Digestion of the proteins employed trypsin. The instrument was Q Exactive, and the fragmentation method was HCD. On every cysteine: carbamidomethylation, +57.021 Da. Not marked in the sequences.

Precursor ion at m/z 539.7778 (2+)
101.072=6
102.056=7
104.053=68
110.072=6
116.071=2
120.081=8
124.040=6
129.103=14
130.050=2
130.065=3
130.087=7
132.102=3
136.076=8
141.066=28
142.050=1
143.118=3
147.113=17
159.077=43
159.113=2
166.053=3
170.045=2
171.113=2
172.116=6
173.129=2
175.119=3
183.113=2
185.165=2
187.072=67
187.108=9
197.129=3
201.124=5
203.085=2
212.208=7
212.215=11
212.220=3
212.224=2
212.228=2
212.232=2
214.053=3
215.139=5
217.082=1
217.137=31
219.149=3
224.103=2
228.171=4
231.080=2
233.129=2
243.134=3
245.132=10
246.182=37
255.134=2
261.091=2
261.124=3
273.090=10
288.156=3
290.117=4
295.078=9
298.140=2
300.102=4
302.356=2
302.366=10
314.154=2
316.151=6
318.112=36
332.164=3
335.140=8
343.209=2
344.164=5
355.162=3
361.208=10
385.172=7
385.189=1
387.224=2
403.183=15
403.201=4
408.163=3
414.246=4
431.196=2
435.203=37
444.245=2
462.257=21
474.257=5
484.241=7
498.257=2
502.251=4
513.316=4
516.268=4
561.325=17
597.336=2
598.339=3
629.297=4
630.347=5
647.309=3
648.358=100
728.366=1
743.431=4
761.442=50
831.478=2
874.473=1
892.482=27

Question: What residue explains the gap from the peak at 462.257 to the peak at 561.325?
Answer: A difference of 99.068 is observed; it matches valine (V), residue mass 99.068.

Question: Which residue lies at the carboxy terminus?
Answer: Lysine, symbol K.

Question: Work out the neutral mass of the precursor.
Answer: In daltons, 1077.541, from (m/z − 1.00728) × 2.

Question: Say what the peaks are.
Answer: 147.113 = y1 +K | 246.182 = y2 +V | 361.208 = y3 +D | 462.257 = y4 +T | 561.325 = y5 +V | 648.358 = y6 +S | 761.442 = y7 +L | 892.482 = y8 +M | 187.072 = b2 +GE | 318.112 = b3 +M | 431.196 = b4 +L | 129.103 = y1-H2O | 130.087 = y1-NH3 | 228.171 = y2-H2O | 444.245 = y4-H2O | 630.347 = y6-H2O | 743.431 = y7-H2O | 874.473 = y8-H2O | 300.102 = b3-H2O | 159.077 = a2 | 290.117 = a3 | 403.201 = a4 | 159.113 = internal-SV-CO | 173.129 = internal-LS-CO | 183.113 = internal-LS-H2O | 187.108 = internal-SV | 201.124 = internal-LS | 217.082 = internal-TD | 217.137 = internal-ML-CO | 245.132 = internal-ML | 261.091 = internal-EM | 288.156 = internal-SVT | 298.140 = internal-VTD-H2O | 314.154 = internal-MLS-H2O | 316.151 = internal-VTD | 332.164 = internal-MLS | 403.183 = internal-SVTD | 102.056 = E immonium | 104.053 = M immonium

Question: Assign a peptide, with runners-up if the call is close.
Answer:
- GEMLSVTDVK, probability 99%